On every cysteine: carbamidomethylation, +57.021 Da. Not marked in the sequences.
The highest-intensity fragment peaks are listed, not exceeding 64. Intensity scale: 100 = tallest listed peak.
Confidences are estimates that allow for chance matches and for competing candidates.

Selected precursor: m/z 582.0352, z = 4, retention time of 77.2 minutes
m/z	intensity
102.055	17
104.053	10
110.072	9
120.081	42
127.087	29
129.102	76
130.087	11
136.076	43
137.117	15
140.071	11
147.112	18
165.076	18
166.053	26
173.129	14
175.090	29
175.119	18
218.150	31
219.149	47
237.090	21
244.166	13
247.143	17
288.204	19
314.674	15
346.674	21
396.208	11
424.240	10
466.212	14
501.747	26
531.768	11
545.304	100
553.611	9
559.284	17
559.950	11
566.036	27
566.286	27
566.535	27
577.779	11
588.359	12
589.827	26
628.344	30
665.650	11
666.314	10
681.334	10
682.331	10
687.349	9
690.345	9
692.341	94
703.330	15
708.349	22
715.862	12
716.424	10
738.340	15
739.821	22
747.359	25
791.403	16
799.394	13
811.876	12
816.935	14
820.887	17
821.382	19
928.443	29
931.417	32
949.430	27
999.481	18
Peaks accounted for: 129.10: y1-18, 218.15: y2, 175.09: a2, 566.29: p-64^4+i, 566.54: p-64^4+2i, 566.04: p-64^4, 747.36: y12^2, 708.35: y17^3, 739.82: b12^2, 147.11: y1, 102.06: immonium E, 703.33: b17^3, 665.65: y16^3, 130.09: y1-17, 577.78: p-17^4, 716.42: y6, 104.05: immonium M, 666.31: b11-18^2, 424.24: y7^2
Top candidate: AMKDEEKM(ox)ELQEMQLKEAK
Posterior probability: 40%
Lower-ranked matches: AMKDEEKM(ox)EIQEMQLKEAK, 40%

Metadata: Organism of origin: Homo sapiens. Protease used: trypsin. Spectra were acquired by HCD fragmentation.